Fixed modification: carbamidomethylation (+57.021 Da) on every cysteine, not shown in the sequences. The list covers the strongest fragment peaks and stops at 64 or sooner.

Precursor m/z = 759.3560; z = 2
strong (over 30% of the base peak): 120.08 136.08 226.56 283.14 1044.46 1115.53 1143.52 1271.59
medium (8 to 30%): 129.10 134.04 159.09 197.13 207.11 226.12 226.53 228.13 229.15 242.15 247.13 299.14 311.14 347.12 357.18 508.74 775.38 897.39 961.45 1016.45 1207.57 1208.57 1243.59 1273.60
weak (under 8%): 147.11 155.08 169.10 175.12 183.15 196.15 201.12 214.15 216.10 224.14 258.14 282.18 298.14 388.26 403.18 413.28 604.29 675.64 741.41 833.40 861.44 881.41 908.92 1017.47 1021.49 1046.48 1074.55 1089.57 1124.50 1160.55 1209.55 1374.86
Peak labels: 134.04 is y1, 247.13 is y2, 1021.49 is y8, 1207.57 is y9, 604.29 is y9^2+, 311.14 is b2, 897.39 is b6, 1044.46 is b7, 1143.52 is b8, 1271.59 is b9, 357.18 is y3-H2O, 283.14 is a2, 1115.53 is a8, 1243.59 is a9, 214.15 is internal QI-CO, 228.13 is internal VQ, 242.15 is internal QI, 120.08 is Imm-F, 136.08 is Imm-Y, 159.09 is Imm-W, 1208.57 is y9 13C
Match: FYWERDFVQID
ID confidence: secure
Chemical formula: C73H96N16O20 | Theoretical neutral mass: 1516.6987 Da | Bonds covered: 7 of 10 | Organism: Fervidobacterium changbaicum | Neutral mass: 1516.697 Da | Peptide ends: one end was not made by the enzyme | Residues the ladder does not order: F1-Y2, E4-D6

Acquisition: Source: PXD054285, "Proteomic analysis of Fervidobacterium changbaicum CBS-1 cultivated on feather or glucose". The sample was prepared from Fervidobacterium changbaicum. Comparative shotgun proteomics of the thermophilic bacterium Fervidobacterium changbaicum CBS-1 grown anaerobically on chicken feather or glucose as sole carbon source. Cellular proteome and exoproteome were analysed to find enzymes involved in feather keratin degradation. Sample details: strain: CBS-1; genome: CP026721. Digestion of the proteins employed trypsin. What were the spectra measured on? Orbitrap Exploris 480.